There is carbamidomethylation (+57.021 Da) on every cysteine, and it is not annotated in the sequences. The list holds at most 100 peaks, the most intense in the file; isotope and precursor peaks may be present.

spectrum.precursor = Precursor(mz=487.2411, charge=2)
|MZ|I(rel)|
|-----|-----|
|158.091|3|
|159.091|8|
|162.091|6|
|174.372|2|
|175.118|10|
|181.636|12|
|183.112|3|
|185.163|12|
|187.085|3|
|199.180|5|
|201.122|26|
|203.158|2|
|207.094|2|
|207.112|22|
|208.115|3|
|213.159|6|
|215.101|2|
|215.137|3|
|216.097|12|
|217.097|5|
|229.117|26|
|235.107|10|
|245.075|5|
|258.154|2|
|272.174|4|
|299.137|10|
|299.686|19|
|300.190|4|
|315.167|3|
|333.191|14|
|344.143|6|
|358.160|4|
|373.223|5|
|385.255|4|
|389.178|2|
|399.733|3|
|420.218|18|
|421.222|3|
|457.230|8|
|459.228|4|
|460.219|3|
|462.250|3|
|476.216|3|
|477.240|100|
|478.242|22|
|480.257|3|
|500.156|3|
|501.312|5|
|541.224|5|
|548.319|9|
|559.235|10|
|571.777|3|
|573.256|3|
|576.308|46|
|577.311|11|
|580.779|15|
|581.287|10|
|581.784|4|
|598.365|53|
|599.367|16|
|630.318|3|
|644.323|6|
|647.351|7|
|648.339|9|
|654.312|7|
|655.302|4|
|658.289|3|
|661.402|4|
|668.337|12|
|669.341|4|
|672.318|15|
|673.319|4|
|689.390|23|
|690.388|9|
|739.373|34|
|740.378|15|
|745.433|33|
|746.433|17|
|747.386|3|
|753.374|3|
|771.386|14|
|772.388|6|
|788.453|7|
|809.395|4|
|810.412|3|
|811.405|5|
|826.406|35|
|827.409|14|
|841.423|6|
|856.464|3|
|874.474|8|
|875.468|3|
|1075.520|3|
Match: FSASTFWK
How sure: very high, 98%
Formula: C48H64N10O12
Matched intensity: 20%
Bonds covered: 5 of 7
Protein match: Very long-chain fatty acid transport protein (FAT1, P38225)
Organism: Saccharomyces cerevisiae
Measured neutral mass: 972.468 Da
Interpreted peaks: 333.191 -> y2 +WK, 480.257 -> y3 +F, 668.337 -> y5 +ST, 739.373 -> y6 +A, 826.406 -> y7 +S, 235.107 -> b2 +FS, 462.250 -> y3-H2O, 217.097 -> b2-H2O, 476.216 -> b5-H2O, 207.112 -> a2, 159.091 -> imm(W), 208.115 -> a2 13C, 669.341 -> y5 13C, 740.378 -> y6 13C, 827.409 -> y7 13C
Likely interfering peptide: VEFPVNIR [z=2] - 175.118 -> y1, 229.117 -> b2, 501.312 -> y4, 598.365 -> y5, 745.433 -> y6, 874.474 -> y7

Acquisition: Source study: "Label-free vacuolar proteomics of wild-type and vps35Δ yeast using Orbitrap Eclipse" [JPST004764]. Derived from Saccharomyces cerevisiae. Recorded for this sample: strain: BY4741; material: isolated vacuoles; genotype: vps35 deletion; time: stationary phase. Enzymatic digestion was performed using trypsin. Fragment spectra were generated by HCD and measured on Orbitrap Eclipse.